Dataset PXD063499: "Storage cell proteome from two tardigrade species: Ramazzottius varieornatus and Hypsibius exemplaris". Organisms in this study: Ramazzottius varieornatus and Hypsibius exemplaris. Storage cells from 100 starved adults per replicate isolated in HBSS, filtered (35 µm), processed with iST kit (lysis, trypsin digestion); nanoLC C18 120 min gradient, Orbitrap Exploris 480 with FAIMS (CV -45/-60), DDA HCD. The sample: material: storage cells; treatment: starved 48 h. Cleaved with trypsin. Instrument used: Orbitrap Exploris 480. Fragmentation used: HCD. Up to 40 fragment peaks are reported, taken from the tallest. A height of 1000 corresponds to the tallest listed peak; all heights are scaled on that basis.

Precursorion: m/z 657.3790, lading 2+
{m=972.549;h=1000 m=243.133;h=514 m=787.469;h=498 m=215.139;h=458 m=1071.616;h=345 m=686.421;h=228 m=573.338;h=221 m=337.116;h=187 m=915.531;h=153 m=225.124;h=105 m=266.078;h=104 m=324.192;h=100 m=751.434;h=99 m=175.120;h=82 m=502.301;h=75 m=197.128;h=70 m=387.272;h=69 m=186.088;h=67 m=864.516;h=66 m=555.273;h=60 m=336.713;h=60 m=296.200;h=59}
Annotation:
y1 175.120
GQ internal 186.088
a2 215.139
b2-H2O 225.124
b2 243.133
b3-H2O 324.192
y3 387.272
y4 502.301
y5 573.338
y6 686.421
y7 787.469
y8 915.531
y9 972.549
y10 1071.616
Interpretation: ELVGQTIADLVR, 90%
Modifications: none; Explained intensity: 85%; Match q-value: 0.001; Protein match: TOG domain-containing protein (RvY_15449-1, A0A1D1W1R7); Residues: 2207-2218; Taxon: Ramazzottius varieornatus; Order not fixed by the main ion series: E1-L2, L10-V11